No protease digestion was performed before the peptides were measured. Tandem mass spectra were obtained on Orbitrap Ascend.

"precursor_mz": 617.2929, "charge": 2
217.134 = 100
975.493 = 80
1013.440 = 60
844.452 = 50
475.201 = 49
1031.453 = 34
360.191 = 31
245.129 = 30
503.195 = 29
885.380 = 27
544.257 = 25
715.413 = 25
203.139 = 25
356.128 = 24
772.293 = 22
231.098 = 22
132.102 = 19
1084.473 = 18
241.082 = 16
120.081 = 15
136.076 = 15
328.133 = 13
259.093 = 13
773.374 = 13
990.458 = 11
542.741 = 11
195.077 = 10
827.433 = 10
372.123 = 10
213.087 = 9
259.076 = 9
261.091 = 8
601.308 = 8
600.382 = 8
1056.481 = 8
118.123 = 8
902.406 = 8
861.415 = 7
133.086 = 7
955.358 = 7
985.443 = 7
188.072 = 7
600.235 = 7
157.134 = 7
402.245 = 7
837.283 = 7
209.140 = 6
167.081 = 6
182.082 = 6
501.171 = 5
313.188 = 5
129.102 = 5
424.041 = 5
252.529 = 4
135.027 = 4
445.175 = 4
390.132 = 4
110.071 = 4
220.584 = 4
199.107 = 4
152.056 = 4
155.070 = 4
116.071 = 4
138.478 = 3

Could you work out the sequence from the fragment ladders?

Precursor m/z = 617.2929, charge = 2+, neutral mass = 1232.571 Da.

Series: y; read from: C-terminus; start: water plus a proton (19.018):
y1 132.102: +113.084 = L/I
y2 203.139: +71.037 = A
y(n) 600.382: +397.243 = a stretch of undetermined residues
y(n) 715.413: +115.031 = D
y(n) 844.452: +129.039 = E
y(n) 975.493: +131.041 = M
MH+ - last y ion: 258.09 = a gap consistent with E + E

b ladder as read from the N-terminus, with a proton (1.007) as the base:
b2 259.093: +258.086 = a gap consistent with E + E
b3 390.132: +131.039 = M
b(n) 1031.453: +641.321 = a stretch of undetermined residues
End of the b ladder to MH+ - H2O: 184.11 = a gap (could be A + L/I, in either order)

Reading, N- to C-terminus: <gap 258.086>MED<gap 397.243>AL (unresolved stretches are given as masses). L is written for L/I.

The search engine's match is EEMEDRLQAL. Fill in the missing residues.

Gap 258.086 -> EE (258.085)
Gap 397.243 -> RLQ (397.244)
Peptide mass: 1232.571 Da (calculated).

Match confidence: 99%
Identified fragments:
  975.493 y8
  1013.440 b8-H2O
  844.452 y7
  1031.453 b8
  885.380 b7-H2O
  544.257 y9-NH3^2+
  715.413 y6
  203.139 y2
  772.293 b6-H2O
  231.098 a2
  132.102 y1
  1084.473 b9-H2O
  241.082 b2-H2O
  259.093 b2
  542.741 b9-H2O^2+
  827.433 y7-NH3
  372.123 b3-H2O
  261.091 int EM
  600.382 y5
  501.171 b4-H2O
  313.188 y3-H2O
  390.132 b3